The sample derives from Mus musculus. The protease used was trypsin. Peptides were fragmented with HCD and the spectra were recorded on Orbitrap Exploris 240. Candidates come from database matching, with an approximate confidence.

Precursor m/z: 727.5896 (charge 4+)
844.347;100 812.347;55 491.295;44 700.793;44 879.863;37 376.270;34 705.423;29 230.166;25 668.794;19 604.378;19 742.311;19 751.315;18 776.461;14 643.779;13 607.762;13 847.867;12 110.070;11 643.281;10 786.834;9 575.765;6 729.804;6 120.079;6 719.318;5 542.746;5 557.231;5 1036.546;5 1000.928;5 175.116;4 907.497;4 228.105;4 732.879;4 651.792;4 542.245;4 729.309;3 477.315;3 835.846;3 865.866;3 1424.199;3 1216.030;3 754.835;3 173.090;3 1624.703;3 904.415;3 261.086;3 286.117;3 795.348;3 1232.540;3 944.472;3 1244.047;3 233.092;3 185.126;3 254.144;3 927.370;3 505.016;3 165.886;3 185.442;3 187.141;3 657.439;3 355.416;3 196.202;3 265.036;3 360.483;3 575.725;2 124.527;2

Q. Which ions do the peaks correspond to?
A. b12++ 844.347, y2 491.295, b9++ 700.793, b13++ 879.863, y1 376.270, y4 705.423, cleaved tag 230.166, y3 604.378, b10-H2O++ 742.311, b10++ 751.315, y5 776.461, b8++ isotope 643.779, b7++ 607.762, b8++ 643.281, b11++ 786.834, y7 1036.546, b15++ 1000.928, y6 907.497, b6++ 542.245, int(TA) 173.090, y15-NH3++ 904.415, int(EM) 261.086, int(EM-CO) 233.092, int(AI) 185.126

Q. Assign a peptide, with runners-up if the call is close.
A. [TMT6plex]-ERYM[Oxidation]EEMADTADAIEMATLDK[TMT6plex]
Match confidence: 95%
Runners-up: [TMT6plex]-ERYMEEM[Oxidation]ADTADAIEMATLDK[TMT6plex] (5%)